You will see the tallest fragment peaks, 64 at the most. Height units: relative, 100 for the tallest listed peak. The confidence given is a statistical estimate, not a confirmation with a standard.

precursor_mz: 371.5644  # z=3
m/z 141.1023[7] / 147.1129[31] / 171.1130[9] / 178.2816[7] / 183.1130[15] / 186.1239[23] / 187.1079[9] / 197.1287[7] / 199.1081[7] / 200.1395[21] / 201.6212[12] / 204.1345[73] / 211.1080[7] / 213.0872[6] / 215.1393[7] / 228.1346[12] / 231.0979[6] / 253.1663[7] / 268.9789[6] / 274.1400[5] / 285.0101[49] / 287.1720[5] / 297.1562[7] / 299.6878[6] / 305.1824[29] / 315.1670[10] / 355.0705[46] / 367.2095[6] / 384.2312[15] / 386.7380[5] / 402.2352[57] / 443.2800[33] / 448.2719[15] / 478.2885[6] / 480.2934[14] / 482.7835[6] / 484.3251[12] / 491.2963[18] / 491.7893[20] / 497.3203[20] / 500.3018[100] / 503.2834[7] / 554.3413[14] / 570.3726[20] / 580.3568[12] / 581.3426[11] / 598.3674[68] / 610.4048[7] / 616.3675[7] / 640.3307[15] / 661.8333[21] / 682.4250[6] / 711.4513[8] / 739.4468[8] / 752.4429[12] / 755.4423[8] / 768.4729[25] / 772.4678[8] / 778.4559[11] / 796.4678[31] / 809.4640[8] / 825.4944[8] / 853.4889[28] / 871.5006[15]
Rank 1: INIRLTPTGK [very high]
Mods: none
Formula: C49H89N15O14
Precursor error: +0.0 ppm
Bonds covered: 9 of 9
Protein: Acetyl-CoA carboxylase 1 (ACACA, Q13085)
Position in protein: 1515-1524
Species: Homo sapiens
Precursor neutral mass: 1111.671 Da
Order not fixed by the main ion series: none
Fragment matches: {"y1": 147.1129, "internal TP-CO": 171.1130, "y2-H2O": 186.1239, "y2-NH3": 187.1079, "internal LT-H2O": 197.1287, "internal TP": 199.1081, "a2": 200.1395, "y4++": 201.6212, "y2": 204.1345, "b2-NH3": 211.1080, "internal LT": 215.1393, "b2": 228.1346, "y3-H2O": 287.1720, "y3": 305.1824, "y7++": 386.7380, "y4": 402.2352, "y8++": 443.2800, "b4-NH3": 480.2934, "internal IRLT": 484.3251, "y9-H2O++": 491.2963, "y9-NH3++": 491.7893, "b4": 497.3203, "y9++": 500.3018, "y5": 503.2834, "b5": 610.4048, "y6": 616.3675, "b6": 711.4513, "y7-NH3": 755.4423, "y7": 772.4678}

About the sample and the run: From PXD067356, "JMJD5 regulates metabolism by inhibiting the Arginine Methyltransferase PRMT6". The study's record names Homo sapiens and Mus musculus. Sample conditions: genotype: JMJD5 wild type. Proteins were proteolysed with trypsin. For these measurements the instrument was Orbitrap Fusion Lumos and fragmentation was done by HCD.